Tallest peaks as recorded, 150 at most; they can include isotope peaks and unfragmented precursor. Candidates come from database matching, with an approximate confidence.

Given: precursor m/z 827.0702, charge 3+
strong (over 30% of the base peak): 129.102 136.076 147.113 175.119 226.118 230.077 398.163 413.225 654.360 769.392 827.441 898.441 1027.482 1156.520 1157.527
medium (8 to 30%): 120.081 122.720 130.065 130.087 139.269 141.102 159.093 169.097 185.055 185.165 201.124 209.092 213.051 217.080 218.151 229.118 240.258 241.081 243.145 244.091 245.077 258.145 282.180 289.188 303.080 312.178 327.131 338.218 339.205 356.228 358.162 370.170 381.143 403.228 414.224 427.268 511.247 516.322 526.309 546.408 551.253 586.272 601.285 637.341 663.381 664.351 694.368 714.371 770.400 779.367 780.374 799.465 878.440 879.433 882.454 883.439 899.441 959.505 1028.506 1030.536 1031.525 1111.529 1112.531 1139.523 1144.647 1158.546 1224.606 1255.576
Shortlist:
- DNPAIKDELDLVEEEDQITHR, 0.99
Modified residues: none | Molecular formula: C104H167N29O41 | Theoretical neutral mass: 2478.1874 Da | Precursor mass error: +0.5 ppm | Share of listed intensity explained: 40% | Bond coverage: 15 of 20 | Source protein: Pre-mRNA-splicing factor cwc22 (cwc22, Q4WKB9) | Residues: 331-351 | Taxon: Aspergillus fumigatus | Neutral mass: 2478.189 Da
Peak annotations:
y1 175.119
y9 1156.520
b2 230.077
y3 413.225
b4 398.163
y5 654.360
y8 1027.482
y6 769.392
y7 898.441
y9 M+1 1157.527
b10 1111.529
y4 526.309
y2 312.178
b10 M+1 1112.531
b3 327.131
y10 1255.576
b4-NH3 381.143
b2-NH3 213.051
b11 1224.606
y7 M+1 899.441
y6 M+1 770.400
a4 370.170
y5-NH3 637.341
int PAI 282.180
y3 M+1 414.224
b5 511.247
int DEL 358.162

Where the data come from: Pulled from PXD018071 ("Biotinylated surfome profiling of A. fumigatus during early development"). Sample organism: Aspergillus fumigatus CEA10. Sample conditions: strain: CEA10; extract: SDS buffer extract. Digestion enzyme: trypsin. Instrument of acquisition: Q Exactive HF.